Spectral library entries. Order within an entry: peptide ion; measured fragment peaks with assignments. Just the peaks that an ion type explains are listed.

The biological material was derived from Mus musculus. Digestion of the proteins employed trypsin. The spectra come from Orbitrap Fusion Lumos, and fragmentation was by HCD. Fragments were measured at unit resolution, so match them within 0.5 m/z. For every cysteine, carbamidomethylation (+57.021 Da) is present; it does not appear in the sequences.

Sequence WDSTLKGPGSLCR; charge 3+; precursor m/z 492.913
159.09; 57 W immonium
175.12; 18 y1
345.29; 26 y6++
437.89; 42 y8++
535.33; 11 y4
544.58; 37 y10++
588.42; 75 y11++
592.26; 22 y5
636.98; 15 y12-H2O++
646.00; 93 y12++
689.30; 36 y6
690.35; 11 y6 iso1
746.31; 100 y7
747.30; 26 y7 iso1
874.43; 21 y8
How sure: 0.99